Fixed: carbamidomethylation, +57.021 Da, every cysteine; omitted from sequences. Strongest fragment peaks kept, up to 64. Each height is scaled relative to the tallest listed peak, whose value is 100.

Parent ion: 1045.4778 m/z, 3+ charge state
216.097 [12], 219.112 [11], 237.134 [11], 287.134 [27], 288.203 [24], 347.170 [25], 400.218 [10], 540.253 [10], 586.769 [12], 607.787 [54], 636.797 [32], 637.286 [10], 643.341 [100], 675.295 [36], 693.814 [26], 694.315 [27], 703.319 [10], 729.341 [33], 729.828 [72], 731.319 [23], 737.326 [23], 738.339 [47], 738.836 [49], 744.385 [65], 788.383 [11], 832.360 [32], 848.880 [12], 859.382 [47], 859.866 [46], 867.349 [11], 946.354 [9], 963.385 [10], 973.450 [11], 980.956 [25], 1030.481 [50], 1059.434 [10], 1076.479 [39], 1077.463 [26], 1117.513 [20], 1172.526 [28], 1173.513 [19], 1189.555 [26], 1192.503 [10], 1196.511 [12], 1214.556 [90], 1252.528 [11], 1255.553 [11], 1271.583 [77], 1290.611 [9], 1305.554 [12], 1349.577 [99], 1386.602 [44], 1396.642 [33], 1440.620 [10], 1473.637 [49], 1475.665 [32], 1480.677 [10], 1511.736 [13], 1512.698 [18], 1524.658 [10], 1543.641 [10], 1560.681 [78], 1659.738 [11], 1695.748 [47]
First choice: QICCHTYLLTNAVSSN[+0.9840]GPSGNDTPEELR
Estimated probability: 0.99
Modifications: deamidation on N16
Calculated monoisotopic mass: 3133.4081 Da
Mass error: +1.1 ppm
Intensity explained: 66%
Backbone bonds with an ion: 17 of 27
Fragment ions:
internal TN	216.097
internal TNA	287.134
y2+	288.203
y3-NH3+	400.218
b9-NH3++	586.769
y11++	607.787
b10-H2O++	636.797
b10-NH3++	637.286
y5+	643.341
y13++	693.814
b11-NH3++	694.315
b12-H2O++	729.341
b12-NH3++	729.828
y14++	737.326
b12++	738.339
b12++ isotope	738.836
y6+	744.385
b7-NH3+	946.354
b7+	963.385
y8+	973.450
y9+	1030.481
b8-NH3+	1059.434
b8+	1076.479
y10+	1117.513
b9-NH3+	1172.526
b9+	1189.555
y11+	1214.556
y12+	1271.583
b10+	1290.611
y13+	1386.602
y14+	1473.637
b12+	1475.665
b27++	1480.677
y15-NH3+	1543.641
y15+	1560.681
y16+	1659.738

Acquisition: Derived from Homo sapiens. Recorded for this sample: strain: K562; treatment: none (nuclear proteome); extract: nuclear extract, FASP digest; method: label-free, SAX fractionation; fraction: SAX pH 3. Enzyme used for proteolysis: trypsin. Fragmentation = HCD.